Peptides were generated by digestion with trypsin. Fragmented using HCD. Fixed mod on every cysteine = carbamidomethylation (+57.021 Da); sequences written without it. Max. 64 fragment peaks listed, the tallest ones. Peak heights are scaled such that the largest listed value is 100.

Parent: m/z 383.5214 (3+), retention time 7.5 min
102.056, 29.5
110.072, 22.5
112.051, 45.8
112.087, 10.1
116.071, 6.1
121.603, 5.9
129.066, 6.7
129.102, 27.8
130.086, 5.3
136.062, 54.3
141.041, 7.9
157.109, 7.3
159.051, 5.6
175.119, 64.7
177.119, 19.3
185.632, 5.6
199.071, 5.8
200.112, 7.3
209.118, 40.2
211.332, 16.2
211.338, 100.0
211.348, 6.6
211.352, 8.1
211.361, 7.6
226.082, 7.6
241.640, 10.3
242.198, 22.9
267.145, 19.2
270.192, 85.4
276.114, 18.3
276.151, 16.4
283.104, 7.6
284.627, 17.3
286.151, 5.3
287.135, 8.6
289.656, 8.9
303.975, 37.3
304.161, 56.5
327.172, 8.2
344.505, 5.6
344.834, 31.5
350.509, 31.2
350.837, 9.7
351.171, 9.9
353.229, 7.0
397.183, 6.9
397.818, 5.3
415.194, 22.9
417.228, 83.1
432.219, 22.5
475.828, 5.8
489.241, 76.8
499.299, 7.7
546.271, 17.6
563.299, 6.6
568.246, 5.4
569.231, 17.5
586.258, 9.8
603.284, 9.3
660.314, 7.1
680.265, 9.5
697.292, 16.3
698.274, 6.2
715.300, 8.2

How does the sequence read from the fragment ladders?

From precursor m/z 383.5214 and charge 3+, the neutral mass comes to 1147.542 Da.

y series (read from the C-terminus; start 19.018, water plus a proton):
y1 175.119: +156.101 = R
y2 304.161: +129.042 = E
y3 432.219: +128.058 = Q
y4 489.241: +57.022 = G
y5 603.284: +114.043 = N
Delta mass, final y ion to intact peptide (MH+): 545.27 = an open gap

b fragments, read from the N-terminus, starting with one proton (1.007):
b2 270.192: +269.185 = a gap that could be L/I + R
b3 417.228: +147.036 = M(+15.99)
b4 546.271: +129.043 = E
b5 660.314: +114.043 = N

Combined: <269.185>M(+15.99)ENGQER. These steps give only the mass of each gap.

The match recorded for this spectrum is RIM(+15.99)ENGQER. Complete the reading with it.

- RI: calculated 269.185, observed 269.185
Total: 1147.540 Da calculated, 1147.542 Da from the precursor.

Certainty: 99%
Peak identities: 270.192: b2, 417.228: b3, 489.241: y4, 175.119: y1, 304.161: y2, 209.118: b3^2+, 102.056: imm(E), 415.194: y3-17, 242.198: a2, 432.219: y3, 546.271: b4, 112.087: imm(R-17), 586.258: y5-17, 603.284: y5, 287.135: y2-17, 715.300: y6-17, 200.112: b3-18^2+, 157.109: y1-18, 660.314: b5, 353.229: b3-64, 286.151: y2-18